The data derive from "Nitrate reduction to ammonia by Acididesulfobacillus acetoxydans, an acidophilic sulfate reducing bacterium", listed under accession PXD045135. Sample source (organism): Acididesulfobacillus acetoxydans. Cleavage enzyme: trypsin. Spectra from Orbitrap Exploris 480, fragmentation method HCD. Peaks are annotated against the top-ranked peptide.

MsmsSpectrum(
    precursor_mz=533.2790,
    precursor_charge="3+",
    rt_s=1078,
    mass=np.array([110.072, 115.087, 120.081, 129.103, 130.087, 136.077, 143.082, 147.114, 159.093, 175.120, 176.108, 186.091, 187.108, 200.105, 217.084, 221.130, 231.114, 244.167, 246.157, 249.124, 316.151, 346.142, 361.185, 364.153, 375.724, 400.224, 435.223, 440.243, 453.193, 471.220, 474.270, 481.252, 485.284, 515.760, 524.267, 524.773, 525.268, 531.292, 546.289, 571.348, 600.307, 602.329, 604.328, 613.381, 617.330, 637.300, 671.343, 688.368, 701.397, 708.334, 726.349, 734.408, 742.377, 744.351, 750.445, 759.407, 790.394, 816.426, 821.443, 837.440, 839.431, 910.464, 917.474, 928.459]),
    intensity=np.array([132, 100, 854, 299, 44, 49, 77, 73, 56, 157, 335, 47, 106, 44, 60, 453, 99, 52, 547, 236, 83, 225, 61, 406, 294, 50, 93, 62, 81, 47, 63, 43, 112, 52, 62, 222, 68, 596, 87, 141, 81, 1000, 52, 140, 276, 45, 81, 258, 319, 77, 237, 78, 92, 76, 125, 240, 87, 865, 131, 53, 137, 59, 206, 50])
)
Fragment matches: none made
Interpretation: not identified
Observed mass: 1596.815 Da